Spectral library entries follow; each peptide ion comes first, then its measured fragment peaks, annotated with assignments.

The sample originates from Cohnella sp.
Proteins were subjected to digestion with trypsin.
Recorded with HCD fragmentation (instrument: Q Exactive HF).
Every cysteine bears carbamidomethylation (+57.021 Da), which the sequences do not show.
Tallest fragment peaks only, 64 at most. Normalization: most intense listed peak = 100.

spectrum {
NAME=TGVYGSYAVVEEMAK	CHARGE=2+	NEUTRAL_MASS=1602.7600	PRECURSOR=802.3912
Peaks
productMz 136.076 rel 100 ion imm Y
productMz 1183.566 rel 99 ion y11
productMz 258.145 rel 91 ion b3
productMz 199.145 rel 63
productMz 120.081 rel 59
productMz 876.451 rel 59 ion y8
productMz 129.102 rel 57 ion y1-H2O
productMz 1346.641 rel 56 ion y12
productMz 303.509 rel 54
productMz 805.409 rel 49 ion y7
productMz 216.600 rel 46
productMz 171.150 rel 46
productMz 147.113 rel 40 ion y1
productMz 201.124 rel 36 ion y2-NH3
productMz 159.077 rel 33 ion b2
productMz 316.168 rel 29
productMz 706.347 rel 28 ion y6
productMz 1076.549 rel 27
productMz 1305.664 rel 27
productMz 1269.588 rel 27
productMz 663.372 rel 25
productMz 235.109 rel 25
productMz 102.056 rel 25 ion imm E
productMz 478.233 rel 25 ion b5
productMz 1126.549 rel 25 ion b11
productMz 134.994 rel 25
productMz 1039.508 rel 25 ion y9
productMz 733.398 rel 25
productMz 218.151 rel 24 ion y2
productMz 951.486 rel 24
productMz 213.124 rel 23
productMz 1270.570 rel 23
productMz 795.400 rel 22
productMz 878.425 rel 22
productMz 1004.511 rel 22
productMz 793.899 rel 21
productMz 607.281 rel 21 ion y5
productMz 1147.584 rel 21
productMz 101.071 rel 20
productMz 1074.538 rel 20
productMz 1146.591 rel 19
productMz 421.208 rel 19 ion b4
productMz 1182.558 rel 19
productMz 215.139 rel 19
productMz 1003.497 rel 18
productMz 173.128 rel 18
productMz 950.986 rel 18
productMz 1002.505 rel 18
productMz 187.145 rel 17
productMz 1091.552 rel 17
productMz 804.419 rel 17
productMz 862.419 rel 17
productMz 793.414 rel 17
productMz 640.337 rel 17
productMz 130.087 rel 16 ion y1-NH3
productMz 707.365 rel 16
productMz 847.434 rel 16
productMz 447.219 rel 15
productMz 235.147 rel 15
productMz 874.457 rel 15
productMz 1121.581 rel 15
productMz 664.360 rel 15
productMz 207.113 rel 15
productMz 159.091 rel 15
}
Match confidence: 99%

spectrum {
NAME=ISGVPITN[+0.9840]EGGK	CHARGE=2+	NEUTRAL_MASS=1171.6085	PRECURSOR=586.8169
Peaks
productMz 816.412 rel 100 ion y8
productMz 329.219 rel 47 ion a4
productMz 758.417 rel 46
productMz 302.099 rel 36 ion int. N[+0.9840]EG
productMz 240.135 rel 34 ion b3-H2O
productMz 258.145 rel 33 ion b3
productMz 201.124 rel 27 ion b2
productMz 129.103 rel 24 ion y1-H2O
productMz 569.333 rel 19
productMz 213.160 rel 19
productMz 175.120 rel 18
productMz 687.380 rel 18
productMz 187.072 rel 16 ion int. EG
productMz 408.709 rel 15 ion y8++
productMz 185.166 rel 15
productMz 960.516 rel 15
productMz 173.129 rel 15 ion a2
productMz 606.274 rel 14 ion y6
productMz 578.310 rel 13
productMz 861.445 rel 12
productMz 558.338 rel 12
productMz 1059.534 rel 11 ion y11
productMz 357.215 rel 10 ion b4
productMz 159.078 rel 10 ion int. EG-CO
productMz 972.504 rel 9 ion y10
productMz 390.199 rel 9 ion y4
productMz 216.134 rel 8
productMz 760.402 rel 8
productMz 845.449 rel 8
productMz 147.113 rel 7 ion y1
productMz 551.324 rel 7
productMz 577.818 rel 7
productMz 613.280 rel 7 ion int. PITN[+0.9840]EG
productMz 171.114 rel 6
productMz 244.132 rel 6 ion y3-NH3
productMz 183.150 rel 6 ion int. PI-CO
productMz 894.425 rel 6
productMz 798.402 rel 6 ion y8-H2O
productMz 110.072 rel 5
productMz 505.225 rel 5 ion y5
productMz 136.076 rel 5
productMz 986.520 rel 5
productMz 126.092 rel 5
productMz 130.087 rel 4 ion y1-NH3
productMz 197.130 rel 4 ion int. VP
productMz 120.081 rel 4
productMz 211.146 rel 4 ion int. PI
productMz 577.308 rel 4
productMz 1002.534 rel 4
productMz 204.136 rel 4 ion y2
productMz 515.260 rel 4
productMz 359.243 rel 4
productMz 489.283 rel 4
productMz 288.205 rel 4
productMz 178.055 rel 4
productMz 415.186 rel 4
productMz 134.994 rel 4
productMz 871.497 rel 4
productMz 387.191 rel 4
productMz 128.108 rel 3
productMz 183.114 rel 3 ion b2-H2O
productMz 521.289 rel 3
productMz 303.523 rel 3
productMz 104.054 rel 3
}
Match confidence: 99%